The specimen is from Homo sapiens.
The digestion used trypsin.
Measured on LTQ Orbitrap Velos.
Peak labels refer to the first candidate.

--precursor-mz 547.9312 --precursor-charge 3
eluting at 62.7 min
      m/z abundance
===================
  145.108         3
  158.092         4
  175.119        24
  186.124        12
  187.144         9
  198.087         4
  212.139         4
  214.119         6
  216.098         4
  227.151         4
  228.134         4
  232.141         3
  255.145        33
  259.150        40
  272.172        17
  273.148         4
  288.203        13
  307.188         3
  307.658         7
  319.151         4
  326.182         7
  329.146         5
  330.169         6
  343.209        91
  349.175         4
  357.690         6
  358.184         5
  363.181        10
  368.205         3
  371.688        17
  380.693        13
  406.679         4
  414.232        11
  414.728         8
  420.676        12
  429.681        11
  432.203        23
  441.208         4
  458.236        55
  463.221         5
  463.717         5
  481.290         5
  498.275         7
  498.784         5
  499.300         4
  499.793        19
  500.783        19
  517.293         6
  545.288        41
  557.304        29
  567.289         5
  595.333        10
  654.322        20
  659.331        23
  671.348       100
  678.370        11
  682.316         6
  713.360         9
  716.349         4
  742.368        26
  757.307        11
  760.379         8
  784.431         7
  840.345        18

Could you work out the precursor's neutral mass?
Computed: 1640.772 Da. Method: (m/z − 1.00728) × 3.

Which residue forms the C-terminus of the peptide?
R, that is, arginine.

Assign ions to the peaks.
175.119: y(1), 272.172: y(2), 343.209: y(3), 458.236: y(4), 557.304: y(5), 671.348: y(6), 784.431: y(7), 363.181: b(2), 757.307: b(5), 158.092: y(1)-NH3, 255.145: y(2)-NH3, 326.182: y(3)-NH3, 441.208: y(4)-NH3, 654.322: y(6)-NH3, 432.203: b(3)-H3PO4, 545.288: b(4)-H3PO4, 659.331: b(5)-H3PO4, 760.379: b(6)-H3PO4, 840.345: b(6)-H2O, 186.124: int. NV-CO, 198.087: int. NT-H2O, 214.119: int. NV, 216.098: int. NT, 228.134: int. LN, 329.146: int. NVD, 145.108: tag ion

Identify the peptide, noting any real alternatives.
[+144.1021]-AM[+15.9949]S[+79.9663]LNTLNVDAPR [99%]

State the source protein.
Kinesin light chain 3 (KLC3, Q6P597), residues 464 to 476.